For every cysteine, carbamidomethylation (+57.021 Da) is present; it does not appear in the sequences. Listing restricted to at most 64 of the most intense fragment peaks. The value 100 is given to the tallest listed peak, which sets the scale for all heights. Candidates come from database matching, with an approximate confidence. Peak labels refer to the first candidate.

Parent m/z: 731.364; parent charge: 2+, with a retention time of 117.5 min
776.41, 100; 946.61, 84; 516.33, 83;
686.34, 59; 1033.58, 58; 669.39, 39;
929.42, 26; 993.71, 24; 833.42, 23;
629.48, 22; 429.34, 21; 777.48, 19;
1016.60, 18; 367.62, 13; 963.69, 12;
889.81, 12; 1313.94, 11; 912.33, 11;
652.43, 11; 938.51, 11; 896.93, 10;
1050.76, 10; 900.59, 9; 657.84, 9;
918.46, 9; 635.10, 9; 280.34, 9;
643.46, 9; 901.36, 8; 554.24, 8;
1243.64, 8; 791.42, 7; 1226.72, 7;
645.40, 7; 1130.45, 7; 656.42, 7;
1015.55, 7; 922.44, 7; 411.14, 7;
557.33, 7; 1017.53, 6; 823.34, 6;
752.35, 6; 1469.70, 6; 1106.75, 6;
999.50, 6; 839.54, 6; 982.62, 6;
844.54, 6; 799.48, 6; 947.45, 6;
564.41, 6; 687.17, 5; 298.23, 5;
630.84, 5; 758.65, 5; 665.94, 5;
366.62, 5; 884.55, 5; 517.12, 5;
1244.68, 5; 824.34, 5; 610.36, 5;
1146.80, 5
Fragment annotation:
| m/z | ion |
|---|---|
| 429.34 | y4 |
| 516.33 | y5 +S |
| 629.48 | y6 +L |
| 776.41 | y7 +F |
| 686.34 | b6 |
| 833.42 | b7 +F |
| 946.61 | b8 +L |
| 1033.58 | b9 +S |
| 1130.45 | b10 +P |
| 1243.64 | b11 +L |
| 758.65 | y7-H2O |
| 669.39 | b6-NH3 |
| 929.42 | b8-NH3 |
| 1015.55 | b9-H2O |
| 1016.60 | b9-NH3 |
| 1226.72 | b11-NH3 |
| 918.46 | a8 |
| 687.17 | b6 M+1 |
| 777.48 | y7 M+1 |
| 947.45 | b8 M+1 |
| 1017.53 | b9-NH3 M+1 |
| 1244.68 | b11 M+1 |
Best hit: NDNDNIFLSPLSI [99%]
Modified residues: none
Calculated monoisotopic mass: 1460.7147 Da
Bonds covered: 6 of 12
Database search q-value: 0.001
Protein: Antithrombin-III (SERPINC1, P01008)
Location: 103-115
Organism: Homo sapiens
Measured neutral mass: 1460.713 Da
Termini: one end was not made by the enzyme
Order taken from the database: N1-I6, S12-I13

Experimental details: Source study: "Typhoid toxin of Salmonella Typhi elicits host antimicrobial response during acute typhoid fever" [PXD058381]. Sample origin: Homo sapiens. The protease here was trypsin. Precursors were fragmented using CID; instrument: LTQ Orbitrap Elite. Expect fragment mass errors of up to 0.5 m/z.